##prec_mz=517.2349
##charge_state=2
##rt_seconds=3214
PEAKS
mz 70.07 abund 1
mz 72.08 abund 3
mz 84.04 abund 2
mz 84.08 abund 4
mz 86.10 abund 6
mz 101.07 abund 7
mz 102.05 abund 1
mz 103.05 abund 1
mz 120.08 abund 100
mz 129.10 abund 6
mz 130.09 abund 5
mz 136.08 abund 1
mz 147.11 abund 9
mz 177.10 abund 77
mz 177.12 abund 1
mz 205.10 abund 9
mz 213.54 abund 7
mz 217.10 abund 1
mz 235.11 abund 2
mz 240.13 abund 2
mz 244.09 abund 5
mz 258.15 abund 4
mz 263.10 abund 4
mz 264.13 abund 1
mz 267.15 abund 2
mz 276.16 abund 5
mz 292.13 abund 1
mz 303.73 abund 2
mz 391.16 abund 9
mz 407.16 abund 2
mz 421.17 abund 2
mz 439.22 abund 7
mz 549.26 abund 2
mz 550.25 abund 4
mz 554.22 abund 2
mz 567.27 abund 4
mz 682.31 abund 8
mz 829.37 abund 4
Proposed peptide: GFFDQYEK
Certainty: firm, 99%
Mods: none
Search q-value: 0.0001
Species: Fructobacillus tropaeoli
Order taken from the database: G1-F2
Peak identities: [(84.04, "immonium E-H2O"), (84.08, "immonium K-NH3"), (101.07, "immonium Q"), (102.05, "immonium E"), (120.08, "immonium F"), (129.10, "y1-H2O"), (130.09, "y1-NH3"), (136.08, "immonium Y"), (147.11, "y1"), (177.10, "a2"), (205.10, "b2"), (235.11, "internal FD-CO"), (244.09, "internal DQ"), (258.15, "y2-H2O"), (263.10, "internal FD"), (264.13, "internal QY-CO"), (276.16, "y2"), (292.13, "internal QY"), (391.16, "internal FDQ"), (407.16, "internal DQY"), (421.17, "internal QYE"), (439.22, "y3"), (549.26, "y4-H2O"), (550.25, "y4-NH3"), (554.22, "internal FDQY"), (567.27, "y4"), (682.31, "y5"), (829.37, "y6")]

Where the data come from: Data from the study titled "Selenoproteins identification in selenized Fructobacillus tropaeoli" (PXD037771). The sample derives from Fructobacillus tropaeoli. The study examines how the lactic acid bacterium Fructobacillus tropaeoli CRL 2034 makes selenoproteins. Cells were grown with 0 or 5 ppm selenium, and their cell-free extracts were separated by size-exclusion chromatography with selenium detection by ICP-MS. The main selenium peak was then digested and analysed by shotgun proteomics. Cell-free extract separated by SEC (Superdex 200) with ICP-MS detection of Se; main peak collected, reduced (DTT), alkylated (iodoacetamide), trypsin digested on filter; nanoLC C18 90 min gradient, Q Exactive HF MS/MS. Sample conditions: strain: CRL 2034; material: cell-free extract; medium: MRSf; time: 24 h growth; extract: size-exclusion chromatography selenium peak fraction, trypsin digest. The peptides come from proteins digested with trypsin. Mass spectrometer: Q Exactive HF. Fragmentation method: HCD.